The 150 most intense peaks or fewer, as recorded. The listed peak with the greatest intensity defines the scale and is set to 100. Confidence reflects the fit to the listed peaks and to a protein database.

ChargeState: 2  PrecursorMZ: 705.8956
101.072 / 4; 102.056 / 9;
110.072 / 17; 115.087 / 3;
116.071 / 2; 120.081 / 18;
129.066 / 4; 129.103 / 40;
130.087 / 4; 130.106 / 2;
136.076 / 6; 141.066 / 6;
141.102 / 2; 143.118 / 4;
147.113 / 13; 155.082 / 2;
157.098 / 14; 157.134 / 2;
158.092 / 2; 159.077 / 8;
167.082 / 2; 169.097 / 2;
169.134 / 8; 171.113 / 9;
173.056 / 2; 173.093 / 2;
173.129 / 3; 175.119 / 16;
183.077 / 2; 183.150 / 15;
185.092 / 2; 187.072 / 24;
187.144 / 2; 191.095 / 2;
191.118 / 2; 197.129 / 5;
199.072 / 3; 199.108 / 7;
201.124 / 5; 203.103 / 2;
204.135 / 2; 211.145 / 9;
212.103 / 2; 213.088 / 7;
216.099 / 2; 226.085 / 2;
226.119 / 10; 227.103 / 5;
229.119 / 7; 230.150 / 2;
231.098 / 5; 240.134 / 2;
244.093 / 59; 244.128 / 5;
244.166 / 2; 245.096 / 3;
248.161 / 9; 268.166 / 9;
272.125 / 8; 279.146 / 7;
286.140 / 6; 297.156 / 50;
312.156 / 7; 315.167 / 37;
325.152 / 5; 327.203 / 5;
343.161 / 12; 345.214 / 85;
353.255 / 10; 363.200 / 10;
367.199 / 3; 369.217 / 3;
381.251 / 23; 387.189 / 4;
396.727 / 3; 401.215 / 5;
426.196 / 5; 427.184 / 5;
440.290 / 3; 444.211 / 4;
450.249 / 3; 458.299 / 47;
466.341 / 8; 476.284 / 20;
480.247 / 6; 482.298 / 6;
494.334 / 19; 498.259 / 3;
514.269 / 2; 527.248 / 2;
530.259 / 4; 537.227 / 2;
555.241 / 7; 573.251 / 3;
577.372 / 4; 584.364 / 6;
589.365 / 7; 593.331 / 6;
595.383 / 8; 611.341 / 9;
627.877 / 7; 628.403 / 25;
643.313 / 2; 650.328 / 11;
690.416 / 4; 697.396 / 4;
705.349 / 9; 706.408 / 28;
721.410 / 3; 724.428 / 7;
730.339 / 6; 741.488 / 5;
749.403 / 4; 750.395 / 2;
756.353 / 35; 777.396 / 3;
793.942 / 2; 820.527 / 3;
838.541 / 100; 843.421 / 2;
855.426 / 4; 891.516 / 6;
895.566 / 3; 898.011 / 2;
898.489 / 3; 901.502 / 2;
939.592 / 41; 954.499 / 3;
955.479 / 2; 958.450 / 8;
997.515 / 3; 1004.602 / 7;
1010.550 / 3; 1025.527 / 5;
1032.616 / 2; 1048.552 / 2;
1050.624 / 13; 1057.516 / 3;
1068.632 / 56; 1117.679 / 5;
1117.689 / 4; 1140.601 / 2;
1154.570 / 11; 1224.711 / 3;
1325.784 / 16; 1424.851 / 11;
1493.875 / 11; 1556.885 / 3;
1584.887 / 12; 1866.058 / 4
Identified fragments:
Imm-E: 102.056
y1-H2O: 129.103
y1-NH3: 130.087
y1-H2O iso1: 130.106
internal IG-CO: 143.118
y1: 147.113
internal GV: 157.098
a2: 159.077
internal IG: 171.113
internal DG: 173.056
internal PI-CO: 183.150
b2: 187.072
internal TP: 199.108
internal VE-CO: 201.124
internal ET-CO: 203.103
internal PI: 211.145
internal ET-H2O: 213.088
a3: 216.099
b3-H2O: 226.085
internal VE: 229.119
y2-H2O: 230.150
internal ET: 231.098
b3: 244.093
b3 iso1: 245.096
y2: 248.161
internal PIG: 268.166
internal DGV: 272.125
internal GVE: 286.140
a4: 315.167
b4-H2O: 325.152
y3-H2O: 327.203
b4: 343.161
y3: 345.214
internal TPIG: 369.217
internal PIGI: 381.251
internal GVET: 387.189
y4-H2O: 440.290
y4: 458.299
internal PIGIL: 494.334
b6-H2O: 555.241
b6: 573.251
y6: 628.403
y7: 741.488
y8-H2O: 820.527
y8: 838.541
y9: 939.592
y10-H2O: 1050.624
y10: 1068.632
y12: 1224.711
Interpretation: ADGVETPIGILPTK (99%)
Modifications: none
Elemental formula: C63H107N15O21
Theoretical neutral mass: 1409.7766 Da
Precursor error: +0.0 ppm
Share of listed intensity explained: 56%
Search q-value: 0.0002
From protein: Phosphoenolpyruvate carboxykinase [GTP] (pckG, A0ABY3YZD8)
Position in protein: 534-547
Organism: Streptomyces rimosus
Stretches of unproven order: A1-D2, G9-I10

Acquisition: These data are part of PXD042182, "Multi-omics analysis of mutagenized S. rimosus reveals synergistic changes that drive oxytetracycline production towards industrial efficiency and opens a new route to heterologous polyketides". organism=Streptomyces rimosus subsp. rimosus. Experimental condition: material: cells. Proteins were cut into peptides with trypsin. The instrument was Q Exactive HF. Note that fragments of known charge are reported as if singly charged.